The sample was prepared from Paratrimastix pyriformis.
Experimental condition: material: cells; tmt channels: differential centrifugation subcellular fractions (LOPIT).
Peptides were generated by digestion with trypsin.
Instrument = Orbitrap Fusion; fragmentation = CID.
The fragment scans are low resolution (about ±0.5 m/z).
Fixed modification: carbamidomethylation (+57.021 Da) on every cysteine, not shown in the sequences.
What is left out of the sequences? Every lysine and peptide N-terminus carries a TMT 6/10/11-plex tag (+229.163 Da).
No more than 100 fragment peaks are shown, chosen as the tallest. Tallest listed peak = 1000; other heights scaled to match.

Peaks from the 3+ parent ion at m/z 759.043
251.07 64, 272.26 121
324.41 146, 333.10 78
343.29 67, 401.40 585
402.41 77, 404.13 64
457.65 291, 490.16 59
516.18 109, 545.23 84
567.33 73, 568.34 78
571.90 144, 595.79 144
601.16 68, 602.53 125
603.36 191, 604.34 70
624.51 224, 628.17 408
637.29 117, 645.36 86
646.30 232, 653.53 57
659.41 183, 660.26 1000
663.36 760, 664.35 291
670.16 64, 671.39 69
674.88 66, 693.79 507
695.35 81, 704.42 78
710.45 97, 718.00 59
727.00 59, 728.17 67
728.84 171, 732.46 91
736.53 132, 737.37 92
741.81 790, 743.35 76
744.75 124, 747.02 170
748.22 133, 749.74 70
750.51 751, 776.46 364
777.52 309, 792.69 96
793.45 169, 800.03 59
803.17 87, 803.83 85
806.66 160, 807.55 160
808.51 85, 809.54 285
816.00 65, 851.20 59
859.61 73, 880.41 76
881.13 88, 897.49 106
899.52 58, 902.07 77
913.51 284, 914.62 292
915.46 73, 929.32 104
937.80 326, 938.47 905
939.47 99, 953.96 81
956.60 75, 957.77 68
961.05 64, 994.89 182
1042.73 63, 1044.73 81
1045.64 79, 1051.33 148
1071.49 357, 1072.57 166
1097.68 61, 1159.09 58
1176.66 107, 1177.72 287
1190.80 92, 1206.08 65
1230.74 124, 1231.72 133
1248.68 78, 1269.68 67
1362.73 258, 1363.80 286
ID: DSLTYFDCMHIFDILR [very strong, 99%]
Modified residues: only the fixed ones
Bond coverage: 11 of 15
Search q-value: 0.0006
Organism: Paratrimastix pyriformis
Precursor neutral mass: 2274.107 Da
Order not fixed by the main ion series: D1-L3, C8-M9
Identified fragments:
401.40  y3
402.41  y3 M+1
404.13  a2
516.18  y4
545.23  b3
645.36  y5-H2O
646.30  b4
660.26  y10²⁺
663.36  y5
664.35  y5 M+1
750.51  b10²⁺
776.46  y6
809.54  b5
880.41  b12²⁺
913.51  y7
937.80  b13²⁺
956.60  b6
1051.33  b15²⁺
1071.49  b7
1072.57  b7 M+1